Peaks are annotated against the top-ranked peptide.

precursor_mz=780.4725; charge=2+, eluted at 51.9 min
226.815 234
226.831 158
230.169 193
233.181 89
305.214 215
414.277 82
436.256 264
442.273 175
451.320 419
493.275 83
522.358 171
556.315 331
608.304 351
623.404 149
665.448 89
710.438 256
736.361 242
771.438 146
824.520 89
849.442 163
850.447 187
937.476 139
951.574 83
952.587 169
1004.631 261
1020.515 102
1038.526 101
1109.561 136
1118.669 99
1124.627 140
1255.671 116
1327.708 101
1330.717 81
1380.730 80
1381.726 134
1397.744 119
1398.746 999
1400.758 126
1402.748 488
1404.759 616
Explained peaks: tag ion 305.21; a1+ 414.28; b1+ 442.27; y1+ 451.32; b2+ 556.32; y3+ 665.45; y6+ 1004.63; y7+ 1118.67
Sequence: (+304.21)-HNPELTLK(+304.21) (99%)
Calculated mass: 1558.9328 Da | Precursor error: -1.5 ppm | Matched intensity: 20% | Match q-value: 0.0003 | Protein match: LysR family transcriptional regulator (B9G79_13235, A0A1Z3NAF6) | Protein's organism: Bdellovibrio bacteriovorus | Observed mass: 1558.930 Da | Residues whose order the peaks leave open: P3-L5, T6-L7
Likely interfering peptide: (+304.21)-MGDQLSTAK(+304.21) [z=2] - b2+ 493.28; y2+ 522.36; b3+ 608.30; y3+ 623.40; y4+ 710.44; b4+ 736.36; b5+ 849.44; y6+ 951.57

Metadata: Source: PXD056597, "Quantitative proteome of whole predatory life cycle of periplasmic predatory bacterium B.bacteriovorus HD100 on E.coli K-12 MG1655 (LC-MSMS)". The analysed material came from Bdellovibrio bacteriovorus HD100. The digesting enzyme was trypsin. The measurements were made on Orbitrap Fusion Lumos.